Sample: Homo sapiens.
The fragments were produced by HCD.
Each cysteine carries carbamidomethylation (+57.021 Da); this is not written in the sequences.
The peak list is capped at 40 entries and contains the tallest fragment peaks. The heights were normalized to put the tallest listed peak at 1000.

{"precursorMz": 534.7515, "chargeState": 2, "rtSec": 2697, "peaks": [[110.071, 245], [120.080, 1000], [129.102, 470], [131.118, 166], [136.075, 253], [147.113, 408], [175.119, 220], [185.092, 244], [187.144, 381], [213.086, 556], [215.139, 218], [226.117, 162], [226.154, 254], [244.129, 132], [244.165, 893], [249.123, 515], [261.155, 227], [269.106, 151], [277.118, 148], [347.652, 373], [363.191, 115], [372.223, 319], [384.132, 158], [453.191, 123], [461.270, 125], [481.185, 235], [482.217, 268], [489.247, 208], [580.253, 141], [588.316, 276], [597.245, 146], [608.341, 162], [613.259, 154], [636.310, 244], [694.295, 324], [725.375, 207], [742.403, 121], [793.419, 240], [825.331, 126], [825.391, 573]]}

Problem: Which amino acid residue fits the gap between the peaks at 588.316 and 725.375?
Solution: The gap equals 137.059 and corresponds to histidine (H), which has a residue mass of 137.059.

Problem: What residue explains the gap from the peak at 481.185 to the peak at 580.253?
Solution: The observed gap, 99.068, agrees with the residue mass of valine (V), 99.068.

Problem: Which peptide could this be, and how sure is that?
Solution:
* PDMHVNMPK | 0.99

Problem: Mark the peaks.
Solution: 244.17 [y2], 213.09 [b2], 129.10 [y1-H2O], 147.11 [y1], 347.65 [b6(2+)], 694.30 [b6], 588.32 [y5], 482.22 [internal-MHVN], 226.15 [y2-H2O], 110.07 [immonium H], 185.09 [a2], 481.19 [b4], 489.25 [y4], 725.38 [y6], 384.13 [internal-DMH], 580.25 [b5], 825.33 [b7], 453.19 [a4], 363.19 [y6(2+)]

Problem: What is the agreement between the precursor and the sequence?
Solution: The calculated value is m/z 534.7519, and the resulting error is -0.7 ppm.

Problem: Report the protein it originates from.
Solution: Neuroblast differentiation-associated protein AHNAK (AHNAK, Q09666), residues 3284 to 3292.